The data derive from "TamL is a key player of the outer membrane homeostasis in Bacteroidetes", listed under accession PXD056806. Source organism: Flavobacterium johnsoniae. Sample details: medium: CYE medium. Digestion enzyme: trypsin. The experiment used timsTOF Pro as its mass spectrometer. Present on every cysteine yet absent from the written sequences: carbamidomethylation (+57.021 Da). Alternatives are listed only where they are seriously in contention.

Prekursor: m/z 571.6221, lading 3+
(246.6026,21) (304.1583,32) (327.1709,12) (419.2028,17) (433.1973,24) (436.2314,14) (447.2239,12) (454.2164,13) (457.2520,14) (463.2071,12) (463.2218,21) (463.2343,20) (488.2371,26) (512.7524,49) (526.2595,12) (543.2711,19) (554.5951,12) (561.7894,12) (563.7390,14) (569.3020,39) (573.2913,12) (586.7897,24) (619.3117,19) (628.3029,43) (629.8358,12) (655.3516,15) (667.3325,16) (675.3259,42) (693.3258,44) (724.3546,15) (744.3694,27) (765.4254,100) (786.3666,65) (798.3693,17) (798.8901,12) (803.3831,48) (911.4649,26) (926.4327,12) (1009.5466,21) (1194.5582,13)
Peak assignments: 304.1583 [y(2)], 433.1973 [y(3)], 675.3259 [y(5)], 803.3831 [y(6)], 1194.5582 [y(9)], 786.3666 [y(6)-NH3], 447.2239 [b(7)-NH3²⁺]
Best hit: NIYKDYIQEIEER (very likely, 90%)
Modified residues: none
Bonds covered: 5 of 12
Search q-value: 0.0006
Precursor neutral mass: 1711.844 Da